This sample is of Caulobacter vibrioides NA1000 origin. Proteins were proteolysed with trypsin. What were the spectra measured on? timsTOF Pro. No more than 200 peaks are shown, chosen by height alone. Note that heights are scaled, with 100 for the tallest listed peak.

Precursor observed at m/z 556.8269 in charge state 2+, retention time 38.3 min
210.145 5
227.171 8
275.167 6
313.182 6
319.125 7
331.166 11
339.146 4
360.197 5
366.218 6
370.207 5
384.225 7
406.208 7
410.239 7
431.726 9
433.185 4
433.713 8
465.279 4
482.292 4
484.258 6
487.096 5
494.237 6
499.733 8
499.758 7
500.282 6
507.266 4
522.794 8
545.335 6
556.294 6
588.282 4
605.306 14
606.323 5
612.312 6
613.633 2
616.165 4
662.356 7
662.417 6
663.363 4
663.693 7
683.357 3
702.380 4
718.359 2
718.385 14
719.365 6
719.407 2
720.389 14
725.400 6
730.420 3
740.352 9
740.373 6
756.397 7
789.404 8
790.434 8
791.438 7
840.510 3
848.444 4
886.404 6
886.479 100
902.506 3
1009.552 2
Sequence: ILPALQAMGAK [very strong]
PTMs: none
Calculated monoisotopic mass: 1111.6424 Da
Error: -2.8 ppm
Backbone bonds with an ion: 6 of 10
Taxon: Caulobacter vibrioides
Measured neutral mass: 1111.639 Da
Specificity: one end was not made by the enzyme
Stretches of unproven order: P3-A4, Q6-A7, G9-K11
Fragment annotation: 227.171 b2, 275.167 y3, 313.182 internal-ALQ, 406.208 y4, 410.239 internal-PALQ, 500.282 y10++, 588.282 y6-NH3, 605.306 y6, 612.312 internal-PALQAM, 718.385 y7, 886.479 y9